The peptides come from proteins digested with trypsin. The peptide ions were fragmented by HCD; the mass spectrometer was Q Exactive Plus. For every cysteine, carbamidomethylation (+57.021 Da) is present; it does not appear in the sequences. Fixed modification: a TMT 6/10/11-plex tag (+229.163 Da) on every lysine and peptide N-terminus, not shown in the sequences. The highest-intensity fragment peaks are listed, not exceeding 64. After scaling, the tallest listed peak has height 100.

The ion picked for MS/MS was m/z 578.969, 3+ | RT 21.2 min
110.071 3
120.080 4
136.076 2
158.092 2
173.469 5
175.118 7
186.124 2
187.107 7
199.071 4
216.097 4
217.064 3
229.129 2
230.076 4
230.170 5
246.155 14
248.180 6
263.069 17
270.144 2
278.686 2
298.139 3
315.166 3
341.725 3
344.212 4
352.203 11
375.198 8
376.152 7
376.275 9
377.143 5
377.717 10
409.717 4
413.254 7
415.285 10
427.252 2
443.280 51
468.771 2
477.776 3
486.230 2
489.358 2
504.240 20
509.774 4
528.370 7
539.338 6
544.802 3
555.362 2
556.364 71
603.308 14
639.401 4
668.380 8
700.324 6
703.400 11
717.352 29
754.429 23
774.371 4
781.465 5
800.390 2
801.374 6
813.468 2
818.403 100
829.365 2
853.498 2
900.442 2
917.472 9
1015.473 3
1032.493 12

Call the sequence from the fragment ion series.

Neutral mass 1733.885 Da (precursor m/z 578.969, 3+).

y series, reading in from the C-terminus, initial value water plus a proton (19.018):
y1 175.118: +156.100 = R
y2 246.155: +71.037 = A
y3 375.198: +129.043 = E
y4 504.240: +129.042 = E
y5 603.308: +99.068 = V
y6 717.352: +114.044 = N
y7 818.403: +101.051 = T
y8 917.472: +99.069 = V
y9 1032.493: +115.021 = D
MH+ exceeds the last y ion by 702.40, corresponding to a gap (residues unknown)

b series | from N-terminus | start H+ (1.007):
b 344.212: +343.205 = a mass that would fit N, or G + G, after taking off the terminal +229.16
b 443.280: +99.068 = V
b 556.364: +113.084 = L/I
b 703.400: +147.036 = M(+15.99)

Sequence with mass gaps: {343.205}VLM[Oxidation]DVTNVEEAR. Leu and Ile weigh the same, so both are written L.

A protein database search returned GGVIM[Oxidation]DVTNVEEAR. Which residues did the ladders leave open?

The gap of 343.205 is [TMT6plex]-GG, calculated 343.206.
Its calculated mass is 1733.882 Da, and the precursor gives 1733.885.

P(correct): 99%
Fragment assignments: y1-NH3+ at 158.092; y1+ at 175.118; TN internal at 216.097; y2-NH3+ at 229.129; tag ion at 230.170; y2+ at 246.155; M[Oxidation]D internal at 263.069; VTN internal at 315.166; b2+ at 344.212; y3+ at 375.198; IM[Oxidation]D internal at 376.152; a3+ at 415.285; b3+ at 443.280; y4-H2O+ at 486.230; y4+ at 504.240; a4+ at 528.370; b4+ at 556.364; y5+ at 603.308; b5-CH4SO+ at 639.401; y6-NH3+ at 700.324; b5+ at 703.400; y6+ at 717.352; b6-CH4SO+ at 754.429; y7-H2O+ at 800.390; y7-NH3+ at 801.374; y7+ at 818.403; b7-CH4SO+ at 853.498; y8-NH3+ at 900.442; y8+ at 917.472; y9-NH3+ at 1015.473; y9+ at 1032.493